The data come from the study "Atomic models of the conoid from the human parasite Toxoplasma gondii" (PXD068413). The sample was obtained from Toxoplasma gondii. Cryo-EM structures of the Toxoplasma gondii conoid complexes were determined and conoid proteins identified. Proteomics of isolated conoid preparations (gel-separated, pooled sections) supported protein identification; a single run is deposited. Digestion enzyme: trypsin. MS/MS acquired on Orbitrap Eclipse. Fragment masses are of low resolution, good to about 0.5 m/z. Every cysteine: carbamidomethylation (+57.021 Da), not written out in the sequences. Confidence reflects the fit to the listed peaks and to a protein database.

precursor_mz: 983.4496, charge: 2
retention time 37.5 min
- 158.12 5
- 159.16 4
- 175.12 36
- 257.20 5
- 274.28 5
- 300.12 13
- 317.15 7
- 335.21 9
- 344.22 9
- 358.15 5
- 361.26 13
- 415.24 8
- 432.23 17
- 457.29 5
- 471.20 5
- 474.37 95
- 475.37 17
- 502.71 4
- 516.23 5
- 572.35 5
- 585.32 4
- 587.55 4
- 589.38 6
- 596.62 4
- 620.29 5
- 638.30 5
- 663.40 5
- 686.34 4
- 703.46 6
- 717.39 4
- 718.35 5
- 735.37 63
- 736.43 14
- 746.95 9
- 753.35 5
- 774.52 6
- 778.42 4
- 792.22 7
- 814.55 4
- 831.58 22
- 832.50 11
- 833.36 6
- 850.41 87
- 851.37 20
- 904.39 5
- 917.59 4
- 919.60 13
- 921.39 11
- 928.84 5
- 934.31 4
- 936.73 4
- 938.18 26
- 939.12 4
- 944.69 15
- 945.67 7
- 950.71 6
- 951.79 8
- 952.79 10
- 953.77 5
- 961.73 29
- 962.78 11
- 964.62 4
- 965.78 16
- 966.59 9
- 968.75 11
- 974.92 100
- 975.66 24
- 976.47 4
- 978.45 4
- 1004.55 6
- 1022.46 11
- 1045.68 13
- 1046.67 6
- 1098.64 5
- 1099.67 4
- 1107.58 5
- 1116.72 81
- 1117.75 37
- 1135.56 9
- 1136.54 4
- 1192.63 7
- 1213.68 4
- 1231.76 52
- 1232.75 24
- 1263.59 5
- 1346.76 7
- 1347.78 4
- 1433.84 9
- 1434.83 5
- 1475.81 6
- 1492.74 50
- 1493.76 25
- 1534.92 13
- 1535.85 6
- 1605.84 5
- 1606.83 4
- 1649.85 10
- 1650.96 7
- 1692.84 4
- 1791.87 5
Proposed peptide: CRDTSDDATLGANDISVR (confident)
Chemical formula: C76H128N26O33S | Calculated mass: 1964.8858 Da | Protein's organism: Toxoplasma gondii | Observed mass: 1964.885 Da
Peak annotations: 158.12 = y(1)-NH3+ | 175.12 = y(1)+ | 257.20 = y(2)-NH3+ | 274.28 = y(2)+ | 300.12 = b(2)-NH3+ | 317.15 = b(2)+ | 344.22 = y(3)-NH3+ | 361.26 = y(3)+ | 415.24 = b(3)-NH3+ | 432.23 = b(3)+ | 457.29 = y(4)-NH3+ | 474.37 = y(4)+ | 475.37 = y(4)+ M+1 | 516.23 = b(4)-NH3+ | 572.35 = y(5)-NH3+ | 589.38 = y(5)+ | 620.29 = b(5)+ | 703.46 = y(6)+ | 717.39 = b(6)-H2O+ | 718.35 = b(6)-NH3+ | 735.37 = b(6)+ | 736.43 = b(6)+ M+1 | 746.95 = b(14)++ | 774.52 = y(7)+ | 814.55 = y(8)-NH3+ | 831.58 = y(8)+ | 832.50 = y(8)+ M+1 | 850.41 = b(7)+ | 851.37 = b(7)+ M+1 | 904.39 = b(8)-NH3+ | 921.39 = b(8)+ | 944.69 = y(9)+ | 945.67 = y(9)+ M+1 | 974.92 = precursor-H2O++ | 1004.55 = b(9)-H2O+ | 1022.46 = b(9)+ | 1045.68 = y(10)+ | 1046.67 = y(10)+ M+1 | 1098.64 = y(11)-H2O+ | 1107.58 = a(10)+ | 1116.72 = y(11)+ | 1117.75 = y(11)+ M+1 | 1135.56 = b(10)+ | 1136.54 = b(10)+ M+1 | 1192.63 = b(11)+ | 1213.68 = y(12)-H2O+ | 1231.76 = y(12)+ | 1232.75 = y(12)+ M+1 | 1263.59 = b(12)+ | 1346.76 = y(13)+ | 1347.78 = y(13)+ M+1 | 1433.84 = y(14)+ | 1434.83 = y(14)+ M+1 | 1475.81 = b(14)-NH3+ | 1492.74 = b(14)+ | 1493.76 = b(14)+ M+1 | 1534.92 = y(15)+ | 1535.85 = y(15)+ M+1 | 1605.84 = b(15)+ | 1606.83 = b(15)+ M+1 | 1649.85 = y(16)+ | 1650.96 = y(16)+ M+1 | 1692.84 = b(16)+ | 1791.87 = b(17)+